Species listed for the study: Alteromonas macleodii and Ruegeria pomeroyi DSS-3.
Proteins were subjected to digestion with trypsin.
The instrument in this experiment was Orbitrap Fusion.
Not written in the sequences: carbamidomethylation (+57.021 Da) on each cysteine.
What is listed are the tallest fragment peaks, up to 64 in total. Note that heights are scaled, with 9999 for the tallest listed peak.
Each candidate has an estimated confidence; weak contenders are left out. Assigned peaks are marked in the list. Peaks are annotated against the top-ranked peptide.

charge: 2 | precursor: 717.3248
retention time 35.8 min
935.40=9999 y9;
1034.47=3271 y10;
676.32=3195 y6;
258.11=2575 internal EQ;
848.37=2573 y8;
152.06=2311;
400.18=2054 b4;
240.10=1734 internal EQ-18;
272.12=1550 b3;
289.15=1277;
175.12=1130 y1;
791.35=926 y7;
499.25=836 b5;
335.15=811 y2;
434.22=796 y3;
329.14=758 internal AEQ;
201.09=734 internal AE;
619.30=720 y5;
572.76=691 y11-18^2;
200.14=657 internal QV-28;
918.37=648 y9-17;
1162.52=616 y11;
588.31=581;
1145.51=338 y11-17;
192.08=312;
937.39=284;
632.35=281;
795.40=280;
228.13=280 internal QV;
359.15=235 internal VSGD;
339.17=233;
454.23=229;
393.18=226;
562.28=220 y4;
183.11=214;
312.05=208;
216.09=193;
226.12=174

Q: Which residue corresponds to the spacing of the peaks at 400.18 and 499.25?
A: Gap: 99.07 | Match: valine (V) | Residue mass: 99.07

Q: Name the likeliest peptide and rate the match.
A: AAEQVSGDGGQVCR [99%]